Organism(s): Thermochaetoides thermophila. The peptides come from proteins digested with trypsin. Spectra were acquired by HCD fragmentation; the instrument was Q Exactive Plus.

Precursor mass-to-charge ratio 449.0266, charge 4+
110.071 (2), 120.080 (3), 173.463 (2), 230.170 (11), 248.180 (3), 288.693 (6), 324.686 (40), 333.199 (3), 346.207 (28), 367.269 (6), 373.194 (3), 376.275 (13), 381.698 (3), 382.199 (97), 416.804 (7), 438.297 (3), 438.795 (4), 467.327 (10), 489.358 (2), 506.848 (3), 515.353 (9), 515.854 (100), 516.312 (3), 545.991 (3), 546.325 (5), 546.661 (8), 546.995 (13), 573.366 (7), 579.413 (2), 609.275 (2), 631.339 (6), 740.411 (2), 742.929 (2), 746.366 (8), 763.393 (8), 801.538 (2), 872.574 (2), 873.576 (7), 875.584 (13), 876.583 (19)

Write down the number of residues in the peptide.
Number of residues: 9.

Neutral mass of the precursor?
The value is 1792.077 Da, the product of (m/z − 1.00728) and 4.

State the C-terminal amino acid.
It is lysine (K).

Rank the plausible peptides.
(+229.16)-RFDDPTVK(+229.16)K(+229.16), 99%

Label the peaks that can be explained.
120.08 -> immonium F | 230.17 -> intact tag | 324.69 -> b3(2+) | 367.27 -> y2(2+) | 373.19 -> b4-H2O(2+) | 376.28 -> y1 | 382.20 -> b4(2+) | 416.80 -> y3(2+) | 467.33 -> y4(2+) | 506.85 -> y5-H2O(2+) | 515.85 -> y5(2+) | 516.31 -> b2-NH3 | 573.37 -> y6(2+) | 631.34 -> b3-NH3 | 746.37 -> b4-NH3 | 763.39 -> b4

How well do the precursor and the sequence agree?
Using the theoretical m/z of 449.0277, one obtains an error of -2.4 ppm.

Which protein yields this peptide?
Ribosome-associated molecular chaperone SSB1 (SSB1, G0SCU5, Chaetomium thermophilum), residues 80 to 88.